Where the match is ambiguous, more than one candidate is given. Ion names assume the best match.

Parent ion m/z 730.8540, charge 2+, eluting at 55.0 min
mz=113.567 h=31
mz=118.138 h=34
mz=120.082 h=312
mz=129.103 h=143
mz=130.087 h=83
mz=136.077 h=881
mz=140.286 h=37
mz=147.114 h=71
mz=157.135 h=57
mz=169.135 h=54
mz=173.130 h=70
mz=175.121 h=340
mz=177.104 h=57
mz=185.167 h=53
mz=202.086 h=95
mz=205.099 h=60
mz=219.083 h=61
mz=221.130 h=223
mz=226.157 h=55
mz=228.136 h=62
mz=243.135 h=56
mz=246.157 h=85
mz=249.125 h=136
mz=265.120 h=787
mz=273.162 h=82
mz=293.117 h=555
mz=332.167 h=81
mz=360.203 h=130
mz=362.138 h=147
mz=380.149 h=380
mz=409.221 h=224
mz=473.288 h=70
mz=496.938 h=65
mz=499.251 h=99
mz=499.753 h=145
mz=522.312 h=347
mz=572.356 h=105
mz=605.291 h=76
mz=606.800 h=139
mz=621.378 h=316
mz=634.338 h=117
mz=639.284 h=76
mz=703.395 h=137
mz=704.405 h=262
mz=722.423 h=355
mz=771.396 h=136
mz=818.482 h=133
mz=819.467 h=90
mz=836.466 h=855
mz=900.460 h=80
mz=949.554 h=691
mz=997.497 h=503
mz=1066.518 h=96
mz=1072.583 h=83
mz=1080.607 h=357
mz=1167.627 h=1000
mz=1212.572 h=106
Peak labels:
- 175.121: y1 +R
- 246.157: y2 +A
- 409.221: y3 +Y
- 522.312: y4 +L
- 621.378: y5 +V
- 722.423: y6 +T
- 836.466: y7 +N
- 949.554: y8 +L
- 1080.607: y9 +M
- 1167.627: y10 +S
- 293.117: b2 +YE
- 380.149: b3 +S
- 704.405: y6-H2O
- 362.138: b3-H2O
- 265.120: a2
- 219.083: int SM
- 228.136: int LN
- 332.167: int SML
- 136.077: Y immonium
Match: YESMLNTVLYAR at M+1
ID confidence: probable, 90%
Not ruled out: -
Mods: none | Calculated monoisotopic mass: 1458.7177 Da | Matched intensity: 66% | Protein's organism: Homo sapiens | Neutral mass: 1459.693 Da (M+1 peak) | Stretches of unproven order: Y1-E2

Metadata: Species: Homo sapiens. Note that fragmentation was by HCD.